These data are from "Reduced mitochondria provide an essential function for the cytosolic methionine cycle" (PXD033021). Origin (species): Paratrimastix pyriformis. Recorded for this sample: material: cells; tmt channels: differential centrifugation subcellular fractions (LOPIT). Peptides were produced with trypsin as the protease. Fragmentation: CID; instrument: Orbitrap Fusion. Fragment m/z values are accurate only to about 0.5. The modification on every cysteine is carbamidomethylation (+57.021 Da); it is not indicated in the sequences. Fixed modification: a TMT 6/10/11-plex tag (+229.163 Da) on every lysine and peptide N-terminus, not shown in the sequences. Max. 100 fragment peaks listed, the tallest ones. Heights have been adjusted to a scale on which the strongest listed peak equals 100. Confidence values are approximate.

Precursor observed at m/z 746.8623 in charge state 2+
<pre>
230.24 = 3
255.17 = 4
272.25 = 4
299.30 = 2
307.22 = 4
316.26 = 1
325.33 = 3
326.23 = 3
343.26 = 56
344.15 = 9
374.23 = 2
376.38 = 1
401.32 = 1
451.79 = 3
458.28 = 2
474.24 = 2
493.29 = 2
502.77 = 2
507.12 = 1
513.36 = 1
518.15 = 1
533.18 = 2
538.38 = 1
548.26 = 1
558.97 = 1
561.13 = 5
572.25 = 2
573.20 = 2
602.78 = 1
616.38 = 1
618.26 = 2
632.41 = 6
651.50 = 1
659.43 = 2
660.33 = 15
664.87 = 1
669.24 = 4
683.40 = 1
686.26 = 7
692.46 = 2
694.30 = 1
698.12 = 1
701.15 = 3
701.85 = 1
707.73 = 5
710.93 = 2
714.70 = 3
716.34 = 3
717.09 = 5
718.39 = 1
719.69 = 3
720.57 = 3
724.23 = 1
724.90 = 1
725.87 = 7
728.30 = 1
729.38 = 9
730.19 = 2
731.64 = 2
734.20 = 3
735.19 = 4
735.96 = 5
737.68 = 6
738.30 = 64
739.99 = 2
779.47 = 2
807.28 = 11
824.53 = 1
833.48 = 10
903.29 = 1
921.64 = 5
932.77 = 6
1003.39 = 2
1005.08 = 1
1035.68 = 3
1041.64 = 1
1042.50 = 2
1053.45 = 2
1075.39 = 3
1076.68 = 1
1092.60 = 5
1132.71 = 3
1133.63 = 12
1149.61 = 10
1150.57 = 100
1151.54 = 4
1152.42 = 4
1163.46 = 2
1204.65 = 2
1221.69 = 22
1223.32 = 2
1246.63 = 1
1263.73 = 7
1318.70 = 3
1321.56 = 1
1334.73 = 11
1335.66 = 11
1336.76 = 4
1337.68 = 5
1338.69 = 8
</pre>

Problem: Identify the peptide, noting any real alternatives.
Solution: NGCVFNNDAPR (confidence 0.99)

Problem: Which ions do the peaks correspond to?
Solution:
y2-NH3 255.17
y2 272.25
y3-H2O 325.33
y3-NH3 326.23
y3 343.26
a3 533.18
b3 561.13
a4 632.41
b4 660.33
y6 686.26
precursor-H2O^2+ 738.30
a5 779.47
b5 807.28
y7 833.48
b6 921.64
b7 1035.68
y9 1092.60
b8-NH3 1133.63
y10 1149.61
b8 1150.57
b8 iso1 1151.54
b9-NH3 1204.65
b9 1221.69
b10 1318.70

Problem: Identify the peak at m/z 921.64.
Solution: m/z 921.64 is b6: the first 6 residues (NGCVFN), charge 1+.